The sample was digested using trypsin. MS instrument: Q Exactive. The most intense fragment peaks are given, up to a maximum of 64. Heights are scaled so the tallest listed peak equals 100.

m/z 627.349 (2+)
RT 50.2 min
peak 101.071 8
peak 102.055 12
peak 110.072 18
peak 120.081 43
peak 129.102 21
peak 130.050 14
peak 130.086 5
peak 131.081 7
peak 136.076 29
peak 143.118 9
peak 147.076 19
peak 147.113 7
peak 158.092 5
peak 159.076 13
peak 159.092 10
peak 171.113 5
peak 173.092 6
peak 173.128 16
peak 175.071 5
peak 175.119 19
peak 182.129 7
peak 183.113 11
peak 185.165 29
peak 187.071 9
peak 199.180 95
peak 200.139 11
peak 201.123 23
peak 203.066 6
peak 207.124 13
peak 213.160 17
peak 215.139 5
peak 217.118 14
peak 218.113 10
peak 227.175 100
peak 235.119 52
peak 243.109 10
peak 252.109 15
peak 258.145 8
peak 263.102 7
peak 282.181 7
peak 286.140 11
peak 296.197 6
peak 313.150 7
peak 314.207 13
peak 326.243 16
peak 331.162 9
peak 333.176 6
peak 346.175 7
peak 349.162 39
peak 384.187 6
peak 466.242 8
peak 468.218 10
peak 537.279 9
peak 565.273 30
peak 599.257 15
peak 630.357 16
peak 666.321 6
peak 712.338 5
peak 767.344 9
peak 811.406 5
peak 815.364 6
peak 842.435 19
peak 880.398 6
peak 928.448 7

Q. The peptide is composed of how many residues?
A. The peptide has 11 residues.

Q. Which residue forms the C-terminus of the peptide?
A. Threonine, i.e. T.

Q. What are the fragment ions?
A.
217.118: y2
331.162: y3
468.218: y4
565.273: y5
815.364: y7
928.448: y8
227.175: b2
326.243: b3
102.055: y1-H2O
313.150: y3-H2O
199.180: a2
349.162: int PHN
110.072: H immonium
136.076: Y immonium

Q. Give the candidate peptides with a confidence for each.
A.
1. LLVLSYPHNPT - 0.99